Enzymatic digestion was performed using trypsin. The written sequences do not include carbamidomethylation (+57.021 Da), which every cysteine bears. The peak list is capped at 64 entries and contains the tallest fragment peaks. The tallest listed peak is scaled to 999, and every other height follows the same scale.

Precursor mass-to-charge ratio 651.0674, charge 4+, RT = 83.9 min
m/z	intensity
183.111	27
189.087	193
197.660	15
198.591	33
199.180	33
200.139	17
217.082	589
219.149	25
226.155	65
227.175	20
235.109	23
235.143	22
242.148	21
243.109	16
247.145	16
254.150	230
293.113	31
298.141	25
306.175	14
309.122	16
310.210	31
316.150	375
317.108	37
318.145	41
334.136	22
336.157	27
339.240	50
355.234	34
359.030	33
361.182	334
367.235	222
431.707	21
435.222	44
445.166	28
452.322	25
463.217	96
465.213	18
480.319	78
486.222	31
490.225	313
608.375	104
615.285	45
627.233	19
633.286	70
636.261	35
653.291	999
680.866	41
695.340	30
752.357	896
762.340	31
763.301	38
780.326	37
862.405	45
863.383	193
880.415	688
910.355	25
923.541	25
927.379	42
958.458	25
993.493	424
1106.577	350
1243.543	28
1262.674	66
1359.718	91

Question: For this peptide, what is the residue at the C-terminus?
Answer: Residue: arginine (R).

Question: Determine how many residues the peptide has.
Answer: The peptide is 23 residues long.

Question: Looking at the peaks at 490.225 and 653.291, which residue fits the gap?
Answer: The gap equals 163.066 and corresponds to tyrosine (Y), which has a residue mass of 163.063.

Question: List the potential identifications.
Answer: SEVFSTFSDNQPGVLIQVYEGER, 99%

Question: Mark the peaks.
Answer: 189.087 is a2; 199.180 is int. LI-CO; 217.082 is b2; 219.149 is int. VF-CO; 227.175 is int. LI; 235.109 is int. FS; 242.148 is int. IQ; 243.109 is int. NQ; 247.145 is int. VF; 254.150 is int. PGV; 293.113 is int. YE; 298.141 is b3-H2O; 316.150 is b3; 317.108 is int. SDN; 318.145 is y5-H2O++; 336.157 is int. FST; 355.234 is int. LIQ; 361.182 is y3; 367.235 is int. PGVL; 431.707 is y7-H2O++; 435.222 is a4; 445.166 is int. SDNQ; 463.217 is b4; 480.319 is int. PGVLI; 490.225 is y4; 608.375 is int. PGVLIQ; 633.286 is b6-H2O; 636.261 is y5-NH3; 653.291 is y5; 752.357 is y6; 862.405 is y7-H2O; 863.383 is y7-NH3; 880.415 is y7; 993.493 is y8; 1106.577 is y9; 1262.674 is y11; 1359.718 is y12

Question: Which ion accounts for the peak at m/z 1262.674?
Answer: Peak m/z 1262.674 -> y11: the last 11 residues (GVLIQVYEGER), charge 1+.

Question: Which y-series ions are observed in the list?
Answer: y3, y4, y5, y6, y7, y8, y9, y11 and y12.

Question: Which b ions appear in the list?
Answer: b2, b3 and b4.

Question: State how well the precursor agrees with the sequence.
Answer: m/z (calc) = 651.0671; error = +0.4 ppm.